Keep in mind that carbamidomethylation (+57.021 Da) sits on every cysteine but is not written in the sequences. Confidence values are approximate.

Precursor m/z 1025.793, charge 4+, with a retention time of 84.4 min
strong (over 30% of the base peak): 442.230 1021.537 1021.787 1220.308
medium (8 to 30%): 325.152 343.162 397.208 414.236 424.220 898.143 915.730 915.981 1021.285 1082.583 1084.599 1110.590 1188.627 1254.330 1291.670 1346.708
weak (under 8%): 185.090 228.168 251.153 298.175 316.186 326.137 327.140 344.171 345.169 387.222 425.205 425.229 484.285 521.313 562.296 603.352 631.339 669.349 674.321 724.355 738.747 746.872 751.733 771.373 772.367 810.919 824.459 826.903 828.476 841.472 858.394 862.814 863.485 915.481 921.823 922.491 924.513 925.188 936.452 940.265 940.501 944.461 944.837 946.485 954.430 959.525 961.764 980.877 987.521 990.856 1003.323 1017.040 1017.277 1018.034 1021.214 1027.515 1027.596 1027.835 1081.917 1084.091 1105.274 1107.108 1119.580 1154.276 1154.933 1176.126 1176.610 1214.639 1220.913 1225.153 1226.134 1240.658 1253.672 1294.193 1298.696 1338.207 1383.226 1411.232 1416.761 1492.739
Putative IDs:
1) QVDVPTMSGNMGILAHHVPILGVLKPGVVSVYENEGNTK (good, 90%)
Modified residues: none
Backbone bonds with an ion: 13 of 38
Protein match: Uncharacterized protein (XAT740_LOCUS27534, A0A815BV88)
Precursor neutral mass: 4099.143 Da
Residues whose order the peaks leave open: Q1-V2, P5-T6, G9-M11, G12-A15, H17-V18, P19-L24, P26-V31, Y32-K39
Fragment matches:
precursor-NH3^4 13C	1021.787
precursor-NH3^4	1021.537
y35^3	1220.308
b4	442.230
precursor-H2O^4	1021.285
b3	343.162
y37^3	1291.670
y32^3	1110.590
a4	414.236
b4-H2O	424.220
b3-H2O	325.152
y21^2	1107.108
y15^2	810.919
b4-NH3	425.205
y23^2	1225.153
y14^2	746.872
y33^3	1154.276
VPT internal	298.175
y28^3	980.877
b7	771.373
b8	858.394
b18^2	944.461
b3-NH3	326.137
b24^2	1240.658
y24^3	862.814
y8	954.430
y14	1492.739

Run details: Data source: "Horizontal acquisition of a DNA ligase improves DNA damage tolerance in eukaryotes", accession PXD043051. Sample: Adineta vaga. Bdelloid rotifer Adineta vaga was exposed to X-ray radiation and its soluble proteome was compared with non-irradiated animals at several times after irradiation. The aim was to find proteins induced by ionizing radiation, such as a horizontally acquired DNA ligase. Conditions of this sample: material: whole animal soluble protein extract. Cleaved with trypsin. Instrument | timsTOF Pro.